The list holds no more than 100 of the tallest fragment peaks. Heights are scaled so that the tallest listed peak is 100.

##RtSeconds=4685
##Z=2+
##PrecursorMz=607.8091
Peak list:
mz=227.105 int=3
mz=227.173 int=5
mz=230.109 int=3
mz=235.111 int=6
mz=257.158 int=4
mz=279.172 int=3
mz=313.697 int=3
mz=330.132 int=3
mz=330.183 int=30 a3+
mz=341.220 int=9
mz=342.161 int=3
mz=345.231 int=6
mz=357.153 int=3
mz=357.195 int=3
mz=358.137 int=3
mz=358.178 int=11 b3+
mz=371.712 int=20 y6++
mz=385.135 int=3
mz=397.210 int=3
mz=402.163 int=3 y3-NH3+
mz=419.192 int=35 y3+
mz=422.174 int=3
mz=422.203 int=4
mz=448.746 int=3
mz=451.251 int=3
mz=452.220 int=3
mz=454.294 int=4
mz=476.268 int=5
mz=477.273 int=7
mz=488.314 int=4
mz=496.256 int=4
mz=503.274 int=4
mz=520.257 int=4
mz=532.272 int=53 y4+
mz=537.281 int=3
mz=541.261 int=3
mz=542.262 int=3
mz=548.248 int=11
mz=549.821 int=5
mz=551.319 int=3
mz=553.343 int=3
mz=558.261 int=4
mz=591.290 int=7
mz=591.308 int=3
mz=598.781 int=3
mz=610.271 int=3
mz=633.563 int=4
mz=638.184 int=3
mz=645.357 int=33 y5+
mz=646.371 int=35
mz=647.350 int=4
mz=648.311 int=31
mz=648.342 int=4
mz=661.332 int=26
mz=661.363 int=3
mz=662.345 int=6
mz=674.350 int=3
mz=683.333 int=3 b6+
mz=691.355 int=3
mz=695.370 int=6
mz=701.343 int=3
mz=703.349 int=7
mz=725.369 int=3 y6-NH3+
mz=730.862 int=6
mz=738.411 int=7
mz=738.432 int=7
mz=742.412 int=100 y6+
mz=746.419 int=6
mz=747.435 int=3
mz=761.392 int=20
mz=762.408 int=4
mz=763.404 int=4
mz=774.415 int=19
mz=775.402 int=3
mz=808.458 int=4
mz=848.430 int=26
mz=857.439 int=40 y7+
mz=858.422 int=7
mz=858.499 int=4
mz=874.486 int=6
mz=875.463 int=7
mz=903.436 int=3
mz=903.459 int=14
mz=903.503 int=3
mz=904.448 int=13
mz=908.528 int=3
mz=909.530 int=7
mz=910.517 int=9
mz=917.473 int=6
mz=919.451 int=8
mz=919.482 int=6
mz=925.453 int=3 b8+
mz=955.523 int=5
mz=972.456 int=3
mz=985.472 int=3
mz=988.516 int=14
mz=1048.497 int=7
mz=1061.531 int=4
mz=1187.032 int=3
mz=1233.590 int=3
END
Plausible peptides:
* D(-h2o)LFDPIIEDR (85%)
PTMs: dehydration on D1
Formula: C55H83N13O18
Calculated mass: 1213.5979 Da
Error: +4.7 ppm
Share of listed intensity explained: 38%
Bond coverage: 6 of 9
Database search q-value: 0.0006
Species: Homo sapiens
Observed mass: 1213.604 Da

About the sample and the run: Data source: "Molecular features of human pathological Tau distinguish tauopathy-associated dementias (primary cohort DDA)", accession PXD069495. In terms of species, the sample is from Homo sapiens. Conditions of this sample: material: cerebral cortex; clinical group: chronic traumatic encephalopathy; extract: sarkosyl-insoluble fraction. The protein sample was treated with trypsin for digestion. Recorded on timsTOF Pro.